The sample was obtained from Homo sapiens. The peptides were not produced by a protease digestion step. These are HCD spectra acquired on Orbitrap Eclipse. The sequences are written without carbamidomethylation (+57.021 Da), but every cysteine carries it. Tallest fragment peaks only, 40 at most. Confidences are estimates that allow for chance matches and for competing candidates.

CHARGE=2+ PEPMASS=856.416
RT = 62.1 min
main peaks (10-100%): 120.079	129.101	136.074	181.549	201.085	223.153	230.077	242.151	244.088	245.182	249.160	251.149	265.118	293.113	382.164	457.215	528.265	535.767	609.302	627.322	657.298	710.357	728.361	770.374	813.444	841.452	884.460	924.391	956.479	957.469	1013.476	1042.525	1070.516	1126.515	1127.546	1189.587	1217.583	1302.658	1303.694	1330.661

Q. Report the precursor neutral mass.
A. Subtract 1.00728 from the m/z and multiply the result by 2: 1710.817 Da.

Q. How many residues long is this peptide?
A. Residues: 16.

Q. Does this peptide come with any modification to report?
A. No modification to report.

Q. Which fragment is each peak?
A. b12 (1217.583), b11 (1070.516), Imm-F (120.079), b13 (1330.661), Imm-Y (136.074), b9 (956.479), b6 (627.322), internal YE (293.113), internal YE-CO (265.118), y2-H2O (201.085), b4 (457.215), b7 (728.361), b8 (841.452), b12++ (609.302), y3 (382.164), a11 (1042.525), b11++ (535.767), internal DGG (230.077), b7-H2O (710.357)

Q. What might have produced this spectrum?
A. NRADAVTLDGGFIYEA (99%)

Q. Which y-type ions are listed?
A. y3.

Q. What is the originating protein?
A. Lactotransferrin (LTF, P02788), residues 71 to 86.